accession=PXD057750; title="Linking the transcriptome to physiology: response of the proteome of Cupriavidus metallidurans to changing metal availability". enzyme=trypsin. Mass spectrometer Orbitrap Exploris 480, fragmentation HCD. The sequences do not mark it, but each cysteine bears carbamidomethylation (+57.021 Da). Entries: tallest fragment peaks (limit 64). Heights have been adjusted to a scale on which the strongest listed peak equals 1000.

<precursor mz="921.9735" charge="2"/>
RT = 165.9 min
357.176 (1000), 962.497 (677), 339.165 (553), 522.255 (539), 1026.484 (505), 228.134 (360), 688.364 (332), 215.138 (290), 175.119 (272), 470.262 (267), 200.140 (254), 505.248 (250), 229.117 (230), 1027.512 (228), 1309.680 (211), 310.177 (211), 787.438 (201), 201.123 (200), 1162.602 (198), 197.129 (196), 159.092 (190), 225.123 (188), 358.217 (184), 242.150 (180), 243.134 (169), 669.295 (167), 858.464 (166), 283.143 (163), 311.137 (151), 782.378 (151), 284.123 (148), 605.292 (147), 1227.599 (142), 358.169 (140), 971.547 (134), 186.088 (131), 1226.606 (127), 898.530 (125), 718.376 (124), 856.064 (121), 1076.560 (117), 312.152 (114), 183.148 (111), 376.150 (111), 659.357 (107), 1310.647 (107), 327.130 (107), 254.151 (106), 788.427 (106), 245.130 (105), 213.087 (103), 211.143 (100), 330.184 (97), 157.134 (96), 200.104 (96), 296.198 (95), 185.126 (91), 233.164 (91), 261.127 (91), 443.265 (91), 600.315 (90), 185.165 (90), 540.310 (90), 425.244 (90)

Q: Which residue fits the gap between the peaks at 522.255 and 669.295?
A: With a residue mass of 147.035, methionine (M) with oxidation matches the gap of 147.040.

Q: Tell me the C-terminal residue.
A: That is lysine (K).

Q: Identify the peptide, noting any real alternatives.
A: ELNLFSLPFLM(+15.99)PDYK
Estimated confidence: 99%
Close rivals: none in contention

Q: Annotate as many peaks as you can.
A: [(357.176, "b3"), (962.497, "y8-64"), (339.165, "b3-18"), (522.255, "y4"), (1026.484, "y8"), (215.138, "a2"), (470.262, "b4"), (505.248, "y8-17^2+"), (1309.680, "y11-64"), (310.177, "y2"), (225.123, "b2-18"), (243.134, "b2"), (669.295, "y5"), (782.378, "y6"), (605.292, "y10-17^2+"), (1227.599, "y10 13C"), (1226.606, "y10"), (718.376, "y6-64"), (376.150, "internal-PDY")]